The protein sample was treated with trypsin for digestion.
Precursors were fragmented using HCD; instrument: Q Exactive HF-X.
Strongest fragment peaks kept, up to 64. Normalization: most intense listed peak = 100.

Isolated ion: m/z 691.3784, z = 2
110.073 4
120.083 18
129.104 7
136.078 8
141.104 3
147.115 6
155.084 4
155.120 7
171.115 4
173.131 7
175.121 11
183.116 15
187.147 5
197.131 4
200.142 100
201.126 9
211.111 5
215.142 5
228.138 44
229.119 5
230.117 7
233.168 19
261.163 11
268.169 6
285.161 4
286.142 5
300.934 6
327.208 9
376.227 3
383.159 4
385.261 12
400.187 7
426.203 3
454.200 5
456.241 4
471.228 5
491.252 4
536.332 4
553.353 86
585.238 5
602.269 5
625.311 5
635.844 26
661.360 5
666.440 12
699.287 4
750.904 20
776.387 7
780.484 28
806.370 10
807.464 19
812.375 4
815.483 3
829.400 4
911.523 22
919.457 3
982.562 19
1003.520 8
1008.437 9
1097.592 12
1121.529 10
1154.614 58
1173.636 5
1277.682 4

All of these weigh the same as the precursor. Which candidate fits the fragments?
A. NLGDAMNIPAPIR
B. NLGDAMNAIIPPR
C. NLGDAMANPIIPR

Answer: A

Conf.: 99%
Assignments: 200.142 is a2, 553.353 is y5, 1154.614 is y11, 228.138 is b2, 780.484 is y7, 911.523 is y8, 982.562 is y9, 1097.592 is y10, 666.440 is y6, 385.261 is y3, 175.121 is y1, 400.187 is b4, 454.200 is b5-NH3, 211.111 is b2-NH3, 286.142 is LGD internal, 602.269 is b6, 585.238 is b6-NH3, 471.228 is b5, 285.161 is b3, 699.287 is b7-NH3, 812.375 is b8-NH3, 829.400 is b8, 383.159 is b4-NH3, 171.115 is LG internal, 536.332 is y5-NH3